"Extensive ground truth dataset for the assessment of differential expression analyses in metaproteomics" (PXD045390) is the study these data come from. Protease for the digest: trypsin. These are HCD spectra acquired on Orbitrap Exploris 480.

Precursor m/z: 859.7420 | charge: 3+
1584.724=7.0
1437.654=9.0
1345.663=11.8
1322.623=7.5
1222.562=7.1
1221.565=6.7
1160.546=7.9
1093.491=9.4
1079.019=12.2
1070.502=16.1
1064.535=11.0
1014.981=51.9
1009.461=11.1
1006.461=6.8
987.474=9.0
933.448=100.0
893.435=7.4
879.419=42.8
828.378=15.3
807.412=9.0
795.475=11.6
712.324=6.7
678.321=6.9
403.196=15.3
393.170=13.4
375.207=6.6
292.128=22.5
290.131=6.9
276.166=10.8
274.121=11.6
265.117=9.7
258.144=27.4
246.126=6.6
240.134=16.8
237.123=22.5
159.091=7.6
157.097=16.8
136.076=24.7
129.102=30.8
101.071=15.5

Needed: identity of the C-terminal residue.
R (arginine).

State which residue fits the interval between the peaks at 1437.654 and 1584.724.
The gap equals 147.070 and corresponds to phenylalanine (F), which has a residue mass of 147.068.

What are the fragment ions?
y16^2+	933.45
y17^2+	1014.98
y7	879.42
a2	129.10
b3	258.14
imm. Y	136.08
internal TY-28	237.12
internal YQ	292.13
b3-18	240.13
b2	157.10
y18-17^2+	1070.50
imm. Q	101.07
y14^2+	828.38
b4-18	403.20
y18^2+	1079.02
y9	1064.54
y2	276.17
internal TY	265.12
y12	1437.65
y19^2+	1160.55
y11	1322.62
y13	1584.72
y17-17^2+	1006.46
b6	712.32

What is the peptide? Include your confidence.
GVTYQYPIAFDEEGKPTEFETR, 0.99